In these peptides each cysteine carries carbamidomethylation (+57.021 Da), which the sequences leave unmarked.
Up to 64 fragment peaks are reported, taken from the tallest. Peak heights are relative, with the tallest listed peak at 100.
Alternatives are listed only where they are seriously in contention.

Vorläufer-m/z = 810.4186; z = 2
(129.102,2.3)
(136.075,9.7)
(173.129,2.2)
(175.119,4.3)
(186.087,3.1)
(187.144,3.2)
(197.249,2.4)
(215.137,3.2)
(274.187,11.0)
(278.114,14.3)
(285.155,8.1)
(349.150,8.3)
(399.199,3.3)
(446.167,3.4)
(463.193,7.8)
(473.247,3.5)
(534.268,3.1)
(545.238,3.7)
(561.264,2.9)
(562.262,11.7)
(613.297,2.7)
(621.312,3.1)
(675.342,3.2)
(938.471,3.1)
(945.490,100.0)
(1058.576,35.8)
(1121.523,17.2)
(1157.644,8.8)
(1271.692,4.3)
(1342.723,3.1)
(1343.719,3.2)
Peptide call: YNANVLPVQCTGKR
Conf.: 99%
Mods: only the fixed ones
Formula: C69H114N22O21S
Matched intensity: 83%
Order not fixed by the main ion series: Y1-N2, P7-Q9, C10-K13
Fragment annotation:
(129.102,2.3) = ?
(136.075,9.7) = Imm-Y
(173.129,2.2) = ?
(175.119,4.3) = y1
(186.087,3.1) = internal NA
(187.144,3.2) = ?
(197.249,2.4) = ?
(215.137,3.2) = ?
(274.187,11.0) = ?
(278.114,14.3) = b2
(285.155,8.1) = internal ANV
(349.150,8.3) = b3
(399.199,3.3) = internal NANV
(446.167,3.4) = b4-NH3
(463.193,7.8) = b4
(473.247,3.5) = y8++
(534.268,3.1) = a5
(545.238,3.7) = b5-NH3
(561.264,2.9) = ?
(562.262,11.7) = b5
(613.297,2.7) = ?
(621.312,3.1) = y5
(675.342,3.2) = b6
(938.471,3.1) = ?
(945.490,100.0) = y8
(1058.576,35.8) = y9
(1121.523,17.2) = ?
(1157.644,8.8) = y10
(1271.692,4.3) = y11
(1342.723,3.1) = y12
(1343.719,3.2) = y12 isotope

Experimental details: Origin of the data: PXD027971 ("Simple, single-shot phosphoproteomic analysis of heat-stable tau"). Species listed for the study: Macaca mulatta and Rattus norvegicus. Recorded for this sample: material: dorsolateral prefrontal cortex; time: 7 years of age; age group: young; extract: heat-stable fraction, total lysate (unenriched). The proteins had been digested by trypsin. Mass spectrometer used: Q Exactive.